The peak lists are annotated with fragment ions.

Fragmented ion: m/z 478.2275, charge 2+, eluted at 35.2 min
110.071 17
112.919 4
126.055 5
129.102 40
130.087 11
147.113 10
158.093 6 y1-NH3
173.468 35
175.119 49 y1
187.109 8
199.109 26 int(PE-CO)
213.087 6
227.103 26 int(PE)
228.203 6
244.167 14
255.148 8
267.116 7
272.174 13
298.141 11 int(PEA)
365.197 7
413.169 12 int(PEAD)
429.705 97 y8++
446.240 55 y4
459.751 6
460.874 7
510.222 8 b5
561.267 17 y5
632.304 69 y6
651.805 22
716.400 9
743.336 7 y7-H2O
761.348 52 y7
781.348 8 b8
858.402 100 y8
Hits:
  PPEADGVDR (99%)
Mods: none
Calculated monoisotopic mass: 954.4407 Da
Error: -0.2 ppm
Explained intensity: 70%
Backbone bonds with an ion: 6 of 8
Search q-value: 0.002
Protein's organism: Homo sapiens

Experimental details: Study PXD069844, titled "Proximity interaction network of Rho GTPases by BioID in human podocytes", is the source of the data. The sample under study is from Homo sapiens. The sample: material: immortalized podocytes, streptavidin pulldown; treatment: BioID bait Rac1; genotype: wild type. Digestion protease: trypsin. Data acquired on Orbitrap Fusion.